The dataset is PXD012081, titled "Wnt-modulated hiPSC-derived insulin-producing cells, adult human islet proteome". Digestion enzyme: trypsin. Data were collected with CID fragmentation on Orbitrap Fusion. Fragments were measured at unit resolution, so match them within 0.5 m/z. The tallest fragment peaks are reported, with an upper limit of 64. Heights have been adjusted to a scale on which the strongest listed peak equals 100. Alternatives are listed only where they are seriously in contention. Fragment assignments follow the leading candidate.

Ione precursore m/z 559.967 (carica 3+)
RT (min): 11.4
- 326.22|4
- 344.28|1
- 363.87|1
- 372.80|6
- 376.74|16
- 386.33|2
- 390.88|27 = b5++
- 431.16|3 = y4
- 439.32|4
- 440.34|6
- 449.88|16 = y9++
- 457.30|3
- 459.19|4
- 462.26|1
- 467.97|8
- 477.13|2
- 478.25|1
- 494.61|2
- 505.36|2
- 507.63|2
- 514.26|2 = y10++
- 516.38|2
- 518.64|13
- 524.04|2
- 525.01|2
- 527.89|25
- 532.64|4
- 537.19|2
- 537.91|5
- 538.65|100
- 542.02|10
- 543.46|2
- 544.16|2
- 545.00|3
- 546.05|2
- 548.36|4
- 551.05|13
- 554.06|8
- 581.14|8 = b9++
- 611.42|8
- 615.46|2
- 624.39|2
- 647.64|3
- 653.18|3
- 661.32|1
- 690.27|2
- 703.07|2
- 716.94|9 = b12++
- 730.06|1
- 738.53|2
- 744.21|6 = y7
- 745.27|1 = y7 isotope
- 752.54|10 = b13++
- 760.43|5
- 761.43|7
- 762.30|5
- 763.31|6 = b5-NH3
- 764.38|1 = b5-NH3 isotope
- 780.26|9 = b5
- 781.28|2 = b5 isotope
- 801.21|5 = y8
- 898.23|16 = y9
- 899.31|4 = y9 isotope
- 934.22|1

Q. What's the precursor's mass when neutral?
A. Neutral mass = 3 × (m/z − 1.00728) = 1676.879 Da.

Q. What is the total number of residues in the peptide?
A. Length: 14 residues.

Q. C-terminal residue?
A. Arginine, R.

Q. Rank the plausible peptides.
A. (+229.16)-RAPPEPGPESGQAR
ID confidence: 0.99